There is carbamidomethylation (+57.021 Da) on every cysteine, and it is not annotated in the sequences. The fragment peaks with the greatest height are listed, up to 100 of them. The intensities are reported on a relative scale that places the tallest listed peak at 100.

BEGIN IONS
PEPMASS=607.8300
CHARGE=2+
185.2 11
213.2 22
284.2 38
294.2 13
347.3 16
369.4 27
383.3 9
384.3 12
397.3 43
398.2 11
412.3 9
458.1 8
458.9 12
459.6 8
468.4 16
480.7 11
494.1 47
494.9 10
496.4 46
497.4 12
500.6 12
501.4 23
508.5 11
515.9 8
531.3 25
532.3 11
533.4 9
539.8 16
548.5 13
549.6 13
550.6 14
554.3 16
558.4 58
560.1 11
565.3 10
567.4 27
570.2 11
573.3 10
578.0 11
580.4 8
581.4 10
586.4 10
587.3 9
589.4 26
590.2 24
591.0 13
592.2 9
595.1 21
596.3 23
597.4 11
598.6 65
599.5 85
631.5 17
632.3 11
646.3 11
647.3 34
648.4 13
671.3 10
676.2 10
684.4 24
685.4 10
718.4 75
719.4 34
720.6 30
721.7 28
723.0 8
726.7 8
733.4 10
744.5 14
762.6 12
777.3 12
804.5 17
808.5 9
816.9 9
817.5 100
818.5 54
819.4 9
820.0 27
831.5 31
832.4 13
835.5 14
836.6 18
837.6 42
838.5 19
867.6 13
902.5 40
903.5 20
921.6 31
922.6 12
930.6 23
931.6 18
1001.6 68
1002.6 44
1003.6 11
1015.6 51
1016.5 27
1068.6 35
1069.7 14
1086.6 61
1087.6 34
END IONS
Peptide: KALACTYLFK, probability 0.99
Theoretical neutral mass: 1213.6529 Da
Mass error: -6.1 ppm
Share of listed intensity explained: 21%
Cleavages seen: 7 of 9
Protein match: Ribosomal protein L1 (CHLRE_07g314100v5, A8I645)
Location: 195-204
Protein's organism: Chlamydomonas reinhardtii
Precursor neutral mass: 1213.645 Da
Fragment matches:
  294.2 y2
  384.3 b4
  598.6 p-H2O++
  808.5 b7
  831.5 y6
  832.4 y6 M+1
  902.5 y7
  903.5 y7 M+1
  921.6 b8
  922.6 b8 M+1
  1015.6 y8
  1016.5 y8 M+1
  1068.6 b9
  1069.7 b9 M+1
  1086.6 y9
  1087.6 y9 M+1

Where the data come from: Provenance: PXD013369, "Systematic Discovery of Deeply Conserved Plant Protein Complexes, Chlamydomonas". Sample species: Chlamydomonas reinhardtii. Conditions of this sample: run type: fraction series; strain: UTEX 2337 (cell wall-less); material: whole cells; extract: nuclear extract (CelLytic PN kit); method: size exclusion fractionation (BioSep-SEC-s4000), Orbitrap Fusion; fraction: 34. Peptides were generated by digestion with trypsin. Fragment masses are of low resolution, good to about 0.5 m/z.